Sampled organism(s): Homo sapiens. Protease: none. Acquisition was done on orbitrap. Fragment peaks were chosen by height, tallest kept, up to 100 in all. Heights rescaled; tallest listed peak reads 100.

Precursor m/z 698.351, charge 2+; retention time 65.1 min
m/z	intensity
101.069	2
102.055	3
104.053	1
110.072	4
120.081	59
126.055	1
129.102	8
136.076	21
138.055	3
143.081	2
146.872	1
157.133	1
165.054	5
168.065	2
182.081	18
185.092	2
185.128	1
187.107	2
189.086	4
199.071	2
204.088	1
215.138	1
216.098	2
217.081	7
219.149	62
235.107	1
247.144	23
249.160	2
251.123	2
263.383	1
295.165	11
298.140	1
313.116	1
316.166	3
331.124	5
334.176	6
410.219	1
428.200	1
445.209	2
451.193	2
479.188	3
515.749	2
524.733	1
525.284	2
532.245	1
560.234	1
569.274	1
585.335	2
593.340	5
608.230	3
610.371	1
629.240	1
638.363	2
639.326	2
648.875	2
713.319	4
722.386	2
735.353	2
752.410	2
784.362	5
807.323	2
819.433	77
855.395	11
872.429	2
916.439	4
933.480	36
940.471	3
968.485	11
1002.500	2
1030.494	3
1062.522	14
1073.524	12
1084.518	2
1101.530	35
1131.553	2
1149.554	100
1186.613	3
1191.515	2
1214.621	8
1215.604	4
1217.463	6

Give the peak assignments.
182.081	y1
295.165	y2
593.340	y5
722.386	y6
819.433	y7
410.219	y7^2
933.480	y8
1062.522	y9
1149.554	y10
247.144	b2
334.176	b3
1030.494	b9
515.749	b9^2
1101.530	b10
1214.621	b11
1131.553	y10-H2O
316.166	b3-H2O
445.209	b4-H2O
560.234	b5-NH3
219.149	a2
1002.500	a9
143.081	int(AA)
157.133	int(AL-CO)
185.128	int(AL)
187.107	int(VS)
189.086	int(SE-CO)
199.071	int(SE-H2O)
217.081	int(SE)
313.116	int(SEN-H2O)
331.124	int(SEN)
638.363	int(PERAAL)
102.055	Imm-E
120.081	Imm-F
136.076	Imm-Y

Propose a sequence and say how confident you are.
FVSENPERAALY (99%)

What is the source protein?
Protein eva-1 homolog A (EVA1A, Q9H8M9), residues 26 to 37.

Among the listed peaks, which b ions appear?
b2, b3, b9, b10 and b11.

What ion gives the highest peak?
At m/z 1149.554: y10, corresponding to the last 10 residues (SENPERAALY), charge 1+.

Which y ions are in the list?
y1, y2, y5, y6, y7, y8, y9 and y10.